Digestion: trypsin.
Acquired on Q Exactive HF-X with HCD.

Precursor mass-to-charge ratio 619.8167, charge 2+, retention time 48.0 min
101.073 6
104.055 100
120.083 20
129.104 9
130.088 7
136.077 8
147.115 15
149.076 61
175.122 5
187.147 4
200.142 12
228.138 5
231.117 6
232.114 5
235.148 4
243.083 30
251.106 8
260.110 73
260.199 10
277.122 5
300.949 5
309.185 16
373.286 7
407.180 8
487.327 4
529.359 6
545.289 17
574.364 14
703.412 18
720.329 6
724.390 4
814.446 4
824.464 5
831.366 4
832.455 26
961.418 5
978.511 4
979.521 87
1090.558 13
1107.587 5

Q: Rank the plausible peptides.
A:
#1 MQFEESNLLK [confident]

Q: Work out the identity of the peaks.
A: 104.055: imm M; 979.521: y8; 260.110: b2; 243.083: b2-NH3; 832.455: y7; 120.083: imm F; 703.412: y6; 545.289: y9-H2O++; 147.115: y1; 574.364: y5; 1090.558: y9-NH3; 200.142: int NL-CO; 260.199: y2; 129.104: y1-H2O; 407.180: b3; 130.088: y1-NH3; 373.286: y3; 101.073: imm Q; 232.114: a2; 228.138: int NL; 277.122: int FE; 1107.587: y9; 961.418: b8-H2O; 814.446: y7-H2O; 487.327: y4

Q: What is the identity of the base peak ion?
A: m/z 104.055 represents imm M, namely the immonium ion of methionine.

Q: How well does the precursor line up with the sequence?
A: Expected m/z 619.8079; deviation +14.2 ppm.

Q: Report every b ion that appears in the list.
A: b2 and b3.